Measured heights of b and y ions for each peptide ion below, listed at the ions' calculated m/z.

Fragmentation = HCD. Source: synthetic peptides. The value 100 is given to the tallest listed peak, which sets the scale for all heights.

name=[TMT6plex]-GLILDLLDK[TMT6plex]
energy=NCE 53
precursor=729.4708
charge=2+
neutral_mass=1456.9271
|Mass|norm. int.|Ion|
|---|---|---|
|287.19|100|b1|
|376.28|33|y1|
|400.28|86|b2|
|491.30|6|y2|
|513.36|28|b3|
|604.39|3|y3|
|626.44|7|b4|
|717.47|3|y4|
|741.47|32|b5|
|854.55|1|b6|

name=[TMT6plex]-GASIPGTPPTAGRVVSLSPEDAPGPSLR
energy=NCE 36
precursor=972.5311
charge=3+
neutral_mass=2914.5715
|Mass|norm. int.|Ion|
|---|---|---|
|175.12|11|y1|
|287.19|5|b1|
|288.20|1|y2|
|358.23|8|b2|
|445.26|35|b3|
|472.29|2|y4|
|529.31|2|y5|
|558.34|42|b4|
|626.36|10|y6|
|655.40|1|b5|
|696.89|6|b13++|
|697.40|100|y7|
|712.42|5|b6|
|746.43|2|b14++|
|795.96|2|b15++|
|812.43|7|y8|
|813.47|22|b7|
|839.48|2|b16++|
|868.97|1|y17++|
|896.02|2|b17++|
|904.49|2|y18++|
|939.54|6|b18++|
|1003.54|2|y20++|
|1038.52|8|y10|
|1052.06|17|y21++|
|1052.58|16|b20++|
|1102.59|2|y22++|
|1108.62|2|b10|
|1110.10|59|b21++|
|1125.55|8|y11|
|1131.10|4|y23++|
|1145.62|9|b22++|
|1179.62|64|y24++|
|1222.65|2|b24++|
|1236.17|5|y25++|
|1236.68|4|b12|
|1238.64|3|y12|
|1279.68|6|y26++|
|1315.20|4|y27++|
|1325.67|7|y13|
|1371.24|5|b27++|
|1424.74|4|y14|
|1523.81|4|y15|

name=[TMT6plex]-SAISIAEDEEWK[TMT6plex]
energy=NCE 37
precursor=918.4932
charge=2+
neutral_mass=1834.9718
|Mass|norm. int.|Ion|
|---|---|---|
|317.20|46|b1|
|376.28|70|y1|
|388.24|100|b2|
|501.32|73|b3|
|562.36|63|y2|
|588.36|76|b4|
|691.40|26|y3|
|701.44|35|b5|
|772.48|29|b6|
|820.44|41|y4|
|901.52|16|b7|
|935.47|21|y5|
|1016.55|34|b8|
|1064.51|15|y6|
|1135.55|36|y7|
|1145.59|14|b9|
|1248.63|11|y8|
|1274.63|20|b10|
|1335.66|26|y9|
|1448.75|9|y10|
|1460.71|4|b11|
|1519.78|6|y11|

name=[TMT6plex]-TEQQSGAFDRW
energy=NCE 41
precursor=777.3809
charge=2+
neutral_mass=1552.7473
|Mass|norm. int.|Ion|
|---|---|---|
|205.10|7|y1|
|331.22|35|b1|
|361.20|100|y2|
|376.18|2|y6++|
|460.26|64|b2|
|476.23|6|y3|
|588.32|56|b3|
|623.29|7|y4|
|675.34|6|b10++|
|694.33|4|y5|
|716.38|32|b4|
|751.35|10|y6|
|803.41|24|b5|
|838.38|15|y7|
|860.43|49|b6|
|931.47|32|b7|
|966.44|9|y8|
|1078.54|8|b8|
|1094.50|16|y9|
|1193.56|26|b9|
|1223.54|10|y10|

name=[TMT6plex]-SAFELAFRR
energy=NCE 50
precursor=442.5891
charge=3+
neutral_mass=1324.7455
|Mass|norm. int.|Ion|
|---|---|---|
|175.12|87|y1|
|239.65|1|y3++|
|275.17|2|y4++|
|317.20|85|b1|
|331.22|1|y2|
|331.71|3|y5++|
|388.24|100|b2|
|478.29|1|y3|
|535.31|30|b3|
|549.33|2|y4|
|664.35|13|b4|

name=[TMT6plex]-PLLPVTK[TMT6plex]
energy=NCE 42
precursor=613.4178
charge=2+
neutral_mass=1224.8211
|Mass|norm. int.|Ion|
|---|---|---|
|327.22|4|b1|
|376.28|21|y1|
|440.31|92|b2|
|477.32|34|y2|
|553.39|52|b3|
|576.39|7|y3|
|650.44|2|b4|
|673.44|100|y4|
|749.51|5|b5|
|786.53|11|y5|
|850.56|2|b6|
|899.61|2|y6|

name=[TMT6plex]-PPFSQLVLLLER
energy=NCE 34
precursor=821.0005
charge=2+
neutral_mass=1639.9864
|Mass|norm. int.|Ion|
|---|---|---|
|175.12|100|y1|
|304.16|8|y2|
|327.22|12|b1|
|417.25|12|y3|
|530.33|12|y4|
|571.34|8|b3|
|643.41|8|y5|
|658.38|17|b4|
|786.43|21|b5|
|855.57|8|y7|
|899.52|21|b6|
|983.62|17|y8|
|998.59|33|b7|
|1070.66|12|y9|
|1111.67|33|b8|
|1224.76|25|b9|
|1314.78|58|y11|
|1337.84|12|b10|
|1466.88|21|b11|

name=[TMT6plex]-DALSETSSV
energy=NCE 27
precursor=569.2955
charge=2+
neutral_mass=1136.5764
|Mass|norm. int.|Ion|
|---|---|---|
|118.09|14|y1|
|205.12|100|y2|
|292.15|20|y3|
|393.20|8|y4|
|529.32|39|b3|
|616.35|29|b4|
|745.39|98|b5|
|846.44|88|b6|
|933.47|66|b7|
|1020.50|11|b8|